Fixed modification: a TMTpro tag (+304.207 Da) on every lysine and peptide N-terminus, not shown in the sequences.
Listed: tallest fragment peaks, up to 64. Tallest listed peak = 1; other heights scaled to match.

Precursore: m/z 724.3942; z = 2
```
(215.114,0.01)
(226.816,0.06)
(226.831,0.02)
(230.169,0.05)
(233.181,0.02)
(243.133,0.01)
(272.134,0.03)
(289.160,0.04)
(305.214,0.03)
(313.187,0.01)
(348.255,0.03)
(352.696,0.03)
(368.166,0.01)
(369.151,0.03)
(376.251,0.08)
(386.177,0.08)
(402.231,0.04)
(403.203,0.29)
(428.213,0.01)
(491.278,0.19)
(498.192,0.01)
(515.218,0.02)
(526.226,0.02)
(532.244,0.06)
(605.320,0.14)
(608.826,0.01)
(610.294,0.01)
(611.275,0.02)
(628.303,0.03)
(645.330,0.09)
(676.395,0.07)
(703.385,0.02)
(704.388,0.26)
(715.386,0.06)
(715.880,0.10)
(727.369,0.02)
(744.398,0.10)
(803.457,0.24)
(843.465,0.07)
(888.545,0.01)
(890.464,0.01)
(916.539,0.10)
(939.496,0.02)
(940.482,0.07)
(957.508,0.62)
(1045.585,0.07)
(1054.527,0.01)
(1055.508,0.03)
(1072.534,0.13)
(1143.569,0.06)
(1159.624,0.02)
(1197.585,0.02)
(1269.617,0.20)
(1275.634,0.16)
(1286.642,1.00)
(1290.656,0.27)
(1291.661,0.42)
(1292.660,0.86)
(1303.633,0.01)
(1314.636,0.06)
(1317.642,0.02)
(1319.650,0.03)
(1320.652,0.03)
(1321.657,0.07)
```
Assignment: ADNVVLENGGR [99%]
PTMs: only the fixed ones
Error: -0.9 ppm
Matched intensity: 47%
Backbone bonds with an ion: 8 of 10
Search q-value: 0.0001
Order not fixed by the main ion series: G9-R11
Identified fragments:
* 215.114 = y2-NH3
* 243.133 = int LE
* 272.134 = y3-NH3
* 289.160 = y3
* 305.214 = whole tag
* 313.187 = int NVV
* 348.255 = a1
* 376.251 = b1
* 386.177 = y4-NH3
* 403.203 = y4
* 428.213 = int DNVV
* 491.278 = b2
* 515.218 = y5-NH3
* 532.244 = y5
* 605.320 = b3
* 628.303 = y6-NH3
* 645.330 = y6
* 676.395 = a4
* 704.388 = b4
* 715.386 = precursor-H2O^2
* 715.880 = precursor-NH3^2
* 727.369 = y7-NH3
* 744.398 = y7
* 803.457 = b5
* 843.465 = y8
* 888.545 = a6
* 916.539 = b6
* 939.496 = y9-H2O
* 940.482 = y9-NH3
* 957.508 = y9
* 1045.585 = b7
* 1054.527 = y10-H2O
* 1055.508 = y10-NH3
* 1072.534 = y10
* 1159.624 = b8

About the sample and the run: The sample was digested using trypsin. These spectra were measured on Orbitrap Fusion Lumos.